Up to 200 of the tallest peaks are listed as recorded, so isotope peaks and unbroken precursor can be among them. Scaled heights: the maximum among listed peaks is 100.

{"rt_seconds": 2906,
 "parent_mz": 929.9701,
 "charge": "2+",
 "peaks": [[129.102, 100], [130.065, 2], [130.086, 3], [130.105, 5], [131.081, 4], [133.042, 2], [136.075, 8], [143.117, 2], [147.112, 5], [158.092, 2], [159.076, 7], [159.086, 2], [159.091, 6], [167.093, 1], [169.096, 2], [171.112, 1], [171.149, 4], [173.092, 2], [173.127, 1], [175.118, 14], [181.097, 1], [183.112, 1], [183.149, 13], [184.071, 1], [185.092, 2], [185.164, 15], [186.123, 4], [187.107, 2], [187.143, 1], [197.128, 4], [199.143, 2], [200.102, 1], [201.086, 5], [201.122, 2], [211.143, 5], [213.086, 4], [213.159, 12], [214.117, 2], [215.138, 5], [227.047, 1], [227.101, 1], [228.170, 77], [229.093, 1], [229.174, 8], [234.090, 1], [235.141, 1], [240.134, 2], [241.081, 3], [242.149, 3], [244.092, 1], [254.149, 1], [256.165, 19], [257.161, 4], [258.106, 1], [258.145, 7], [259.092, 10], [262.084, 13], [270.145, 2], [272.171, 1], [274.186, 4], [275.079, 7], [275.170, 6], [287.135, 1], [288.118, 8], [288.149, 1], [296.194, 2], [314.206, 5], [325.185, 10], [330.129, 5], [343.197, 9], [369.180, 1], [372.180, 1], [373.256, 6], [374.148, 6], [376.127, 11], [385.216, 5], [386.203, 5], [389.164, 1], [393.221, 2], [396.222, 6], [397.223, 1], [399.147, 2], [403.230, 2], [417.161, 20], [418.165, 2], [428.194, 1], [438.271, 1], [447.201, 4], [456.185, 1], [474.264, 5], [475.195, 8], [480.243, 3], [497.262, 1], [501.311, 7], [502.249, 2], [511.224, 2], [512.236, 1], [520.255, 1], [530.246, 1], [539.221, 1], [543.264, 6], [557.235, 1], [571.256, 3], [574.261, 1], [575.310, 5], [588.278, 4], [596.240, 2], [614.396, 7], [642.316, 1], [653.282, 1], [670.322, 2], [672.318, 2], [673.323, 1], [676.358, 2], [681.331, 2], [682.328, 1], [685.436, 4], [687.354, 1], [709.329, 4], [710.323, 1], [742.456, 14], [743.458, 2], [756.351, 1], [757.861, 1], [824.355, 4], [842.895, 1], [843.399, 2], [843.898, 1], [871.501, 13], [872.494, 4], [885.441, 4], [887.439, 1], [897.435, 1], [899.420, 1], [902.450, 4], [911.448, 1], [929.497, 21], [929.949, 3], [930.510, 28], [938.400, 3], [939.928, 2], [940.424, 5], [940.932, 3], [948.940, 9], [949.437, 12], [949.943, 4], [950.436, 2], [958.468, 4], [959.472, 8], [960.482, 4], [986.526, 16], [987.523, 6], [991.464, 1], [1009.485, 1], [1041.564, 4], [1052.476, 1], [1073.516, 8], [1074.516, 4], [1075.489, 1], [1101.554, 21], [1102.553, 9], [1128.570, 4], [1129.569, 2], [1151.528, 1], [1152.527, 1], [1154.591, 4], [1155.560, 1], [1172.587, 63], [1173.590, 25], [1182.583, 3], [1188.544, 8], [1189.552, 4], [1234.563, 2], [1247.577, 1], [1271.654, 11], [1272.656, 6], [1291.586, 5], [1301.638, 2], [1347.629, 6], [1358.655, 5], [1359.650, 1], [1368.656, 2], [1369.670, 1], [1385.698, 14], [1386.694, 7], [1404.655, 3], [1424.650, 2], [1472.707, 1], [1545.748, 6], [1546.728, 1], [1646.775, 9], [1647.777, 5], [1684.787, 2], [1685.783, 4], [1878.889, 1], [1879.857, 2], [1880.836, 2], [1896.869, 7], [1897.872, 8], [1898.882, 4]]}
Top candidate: VITC(cam)NVADDEGALQVVR
Confidence: 0.99
Modifications: carbamidomethylation on C4
Chemical formula: C77H131N23O28S
Monoisotopic mass: 1857.9255 Da
Error: +0.1 ppm
Explained intensity: 31%
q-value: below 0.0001
Protein: Cyclopropane-fatty-acyl-phospholipid synthase (PHATRDRAFT_48517, B7G7J1)
Location: 229-245
Order not shown by the fragments: V1-I2
Matched peaks: 1172.587 y11; 1173.590 y11 isotope; 1101.554 y10; 986.526 y9; 185.164 a2; 175.118 y1; 742.456 y7; 1385.698 y13; 871.501 y8; 213.159 b2; 376.127 TC(cam)N internal; 1271.654 y12; 1102.553 y10 isotope; 1646.775 y15; 475.195 TC(cam)NV internal; 1386.694 y13 isotope; 501.311 y4; 614.396 y5; 987.523 y9 isotope; 374.148 C(cam)NV internal; 373.256 y3; 1272.656 y12 isotope; 314.206 b3; 1647.777 y15 isotope; 257.161 y2-NH3; 588.278 b5; 685.436 y6; 274.186 y2; 571.256 b5-NH3; 242.149 GAL internal; 743.458 y7 isotope; 296.194 b3-H2O; 158.092 y1-NH3; 133.042 C(cam) immonium; 670.322 b6-NH3; 687.354 b6; 258.106 EGA internal; 1155.560 y11-NH3

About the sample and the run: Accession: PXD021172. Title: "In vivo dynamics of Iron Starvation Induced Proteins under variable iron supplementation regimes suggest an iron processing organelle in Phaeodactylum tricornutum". Source species: Phaeodactylum tricornutum. The study follows the in vivo localisation of fluorescently tagged iron starvation induced proteins in the diatom Phaeodactylum tricornutum under different iron sources and iron status. A global proteomic analysis compared iron-deficient cells with iron-deficient cells exposed to the siderophore-analogue gallium-desferrichrome (Ga(III)-DFCH) to identify cellular responses to siderophores. Sample details: material: cells. Peptides were produced with trypsin as the protease. Analysis was carried out on Q Exactive Plus.